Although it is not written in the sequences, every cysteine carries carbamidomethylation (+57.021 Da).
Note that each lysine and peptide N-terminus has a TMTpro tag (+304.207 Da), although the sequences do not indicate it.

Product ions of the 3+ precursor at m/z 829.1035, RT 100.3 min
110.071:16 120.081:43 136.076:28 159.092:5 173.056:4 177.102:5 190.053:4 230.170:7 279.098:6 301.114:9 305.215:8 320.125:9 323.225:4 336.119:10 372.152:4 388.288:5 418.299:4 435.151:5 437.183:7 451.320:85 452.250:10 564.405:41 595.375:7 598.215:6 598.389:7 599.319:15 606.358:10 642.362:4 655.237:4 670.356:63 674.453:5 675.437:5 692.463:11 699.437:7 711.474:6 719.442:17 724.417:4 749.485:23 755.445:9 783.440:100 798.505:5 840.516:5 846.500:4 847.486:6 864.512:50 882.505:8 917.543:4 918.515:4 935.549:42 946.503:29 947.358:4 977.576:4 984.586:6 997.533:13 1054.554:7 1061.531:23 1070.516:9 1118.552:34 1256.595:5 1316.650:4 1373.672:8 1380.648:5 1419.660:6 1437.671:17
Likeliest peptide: M[Oxidation]FAIYDGFDGLAN[Deamidated]GQIK
Posterior probability: 99%
Other contenders: none found
Modifications: oxidation on M1 and deamidation on N13; Chemical formula: C101[13C]14H175N21[15N]4O33S; Calculated mass: 2484.2856 Da; Precursor mass error: +1.2 ppm; Bond coverage: 15 of 16; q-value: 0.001; Measured neutral mass: 2484.289 Da; Stretches of unproven order: F8-D9
Peak assignments: 451.32 (y1), 564.41 (y2), 692.46 (y3), 749.49 (y4), 864.51 (y5), 935.55 (y6), 452.25 (b1), 599.32 (b2), 670.36 (b3), 783.44 (b4), 946.50 (b5), 1061.53 (b6), 1118.55 (b7), 1380.65 (b9), 1437.67 (b10), 674.45 (y3-H2O), 675.44 (y3-NH3), 847.49 (y5-NH3), 918.52 (y6-NH3), 606.36 (b3-CH4SO), 719.44 (b4-CH4SO), 882.51 (b5-CH4SO), 997.53 (b6-CH4SO), 1054.55 (b7-CH4SO), 1316.65 (b9-CH4SO), 1373.67 (b10-CH4SO), 1419.66 (b10-H2O), 642.36 (a3), 755.45 (a4), 173.06 (DG internal), 279.10 (YD internal), 301.11 (N[Deamidated]GQ internal), 320.13 (DGF internal), 336.12 (YDG internal), 372.15 (AN[Deamidated]GQ internal), 435.15 (DGFD internal), 120.08 (F immonium), 136.08 (Y immonium), 305.22 (cleaved tag)

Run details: Organism(s): Rattus norvegicus. The sample: material: hippocampus; time: young adult (8 weeks old at start); tmt mix: ethanol gavage and water gavage rats; fraction: 3. Protease: trypsin. MS used: Q Exactive HF.